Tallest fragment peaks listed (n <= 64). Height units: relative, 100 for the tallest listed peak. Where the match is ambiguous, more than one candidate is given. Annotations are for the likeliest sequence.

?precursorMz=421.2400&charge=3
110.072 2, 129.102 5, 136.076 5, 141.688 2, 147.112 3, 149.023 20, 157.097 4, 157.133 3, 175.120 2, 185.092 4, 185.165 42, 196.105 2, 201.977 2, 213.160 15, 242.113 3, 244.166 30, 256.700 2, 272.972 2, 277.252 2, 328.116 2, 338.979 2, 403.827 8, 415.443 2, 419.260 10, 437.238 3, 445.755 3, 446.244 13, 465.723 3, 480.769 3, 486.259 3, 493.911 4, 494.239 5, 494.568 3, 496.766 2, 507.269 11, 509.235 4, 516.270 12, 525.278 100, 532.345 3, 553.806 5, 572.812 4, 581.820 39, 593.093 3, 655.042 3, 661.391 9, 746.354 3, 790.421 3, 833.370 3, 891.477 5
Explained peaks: 147.112 is y1 +K | 419.260 is y4 +SGK | 532.345 is y5 +I | 661.391 is y6 +E | 891.477 is y8 +TE | 446.244 is y8++ | 496.766 is y9++ +T | 525.278 is y10++ +G | 581.820 is y11++ +L | 213.160 is b2 +VL | 129.102 is y1-H2O | 437.238 is y8-H2O++ | 516.270 is y10-H2O++ | 572.812 is y11-H2O++ | 185.165 is a2
Interpretation: VLGTTEEISGKK, firm
Chemical formula: C54H96N14O20
Intensity explained: 63%
Bond coverage: 8 of 11
Residues whose order the peaks leave open: T5-E6, S9-K11

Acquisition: The sample under study is from Homo sapiens. The protease here was trypsin. Ions fragmented via HCD.